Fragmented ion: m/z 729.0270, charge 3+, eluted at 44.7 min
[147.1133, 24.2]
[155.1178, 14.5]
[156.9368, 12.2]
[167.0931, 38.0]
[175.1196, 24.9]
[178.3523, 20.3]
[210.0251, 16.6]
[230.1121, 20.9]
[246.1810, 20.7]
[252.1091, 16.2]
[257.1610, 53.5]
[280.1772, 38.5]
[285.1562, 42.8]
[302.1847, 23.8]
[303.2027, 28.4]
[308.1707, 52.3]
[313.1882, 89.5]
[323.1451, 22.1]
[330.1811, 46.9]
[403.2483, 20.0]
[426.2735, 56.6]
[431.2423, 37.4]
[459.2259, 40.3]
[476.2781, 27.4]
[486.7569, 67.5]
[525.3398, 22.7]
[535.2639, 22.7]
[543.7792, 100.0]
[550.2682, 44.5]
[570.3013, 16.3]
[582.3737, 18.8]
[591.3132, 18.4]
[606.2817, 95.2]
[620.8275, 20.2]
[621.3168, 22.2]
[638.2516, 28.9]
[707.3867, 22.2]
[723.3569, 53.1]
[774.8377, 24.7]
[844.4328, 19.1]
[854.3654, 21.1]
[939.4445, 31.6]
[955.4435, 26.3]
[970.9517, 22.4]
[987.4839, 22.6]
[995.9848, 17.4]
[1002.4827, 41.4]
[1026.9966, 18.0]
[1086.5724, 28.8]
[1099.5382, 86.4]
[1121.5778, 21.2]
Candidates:
  H[+57.0215]ILATNHQNPPQADDTEVK: 80%
  [+57.0215]-HILATNHQNPPQADDTEVK: 10%
Same sequence; the site is what is uncertain.
Interpreted peaks, taking the likeliest candidate: {"y1": 147.1133, "a1": 167.0931, "y2": 246.1810, "int NH": 252.1091, "a2": 280.1772, "b2": 308.1707, "b3-H2O": 403.2483, "y4": 476.2781, "b8(2+)": 486.7569, "b9-NH3(2+)": 535.2639, "b9(2+)": 543.7792, "y10(2+)": 550.2682, "b6": 707.3867, "precursor-NH3(3+)": 723.3569, "b7": 844.4328, "y17(2+)": 939.4445, "y18-NH3(2+)": 987.4839, "y18(2+)": 995.9848, "y9": 1002.4827, "y10": 1099.5382}

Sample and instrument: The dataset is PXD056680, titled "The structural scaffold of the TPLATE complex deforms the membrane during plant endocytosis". Sample species: Arabidopsis thaliana. The study determines the structure and flexibility of the plant TPLATE endocytic complex by integrative structural approaches including crosslinking mass spectrometry. Protease used: trypsin.